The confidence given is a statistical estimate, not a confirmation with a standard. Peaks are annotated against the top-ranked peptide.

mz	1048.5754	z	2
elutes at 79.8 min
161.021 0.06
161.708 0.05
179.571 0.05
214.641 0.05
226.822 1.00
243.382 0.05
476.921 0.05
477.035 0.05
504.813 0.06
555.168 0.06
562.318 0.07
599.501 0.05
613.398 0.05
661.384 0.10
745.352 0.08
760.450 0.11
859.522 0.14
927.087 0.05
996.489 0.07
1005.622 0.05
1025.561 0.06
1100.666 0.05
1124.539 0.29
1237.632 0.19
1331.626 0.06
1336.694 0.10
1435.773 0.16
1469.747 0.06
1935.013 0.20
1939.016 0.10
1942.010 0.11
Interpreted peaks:
- y10, 996.489
- y12, 1124.539
- y13, 1237.632
- y14, 1336.694
- y15, 1435.773
- b2, 562.318
- b3, 661.384
- b4, 760.450
- b5, 859.522
- b8, 1100.666
Best hit: [TMTpro]-T[Formyl]QVVVLGAGPAGYSAAFR, 40%; another sequence or form, 60%
Observed mass: 2095.136 Da

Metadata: Peptides were produced with trypsin as the protease. Tandem mass spectra were obtained on Orbitrap Fusion Lumos.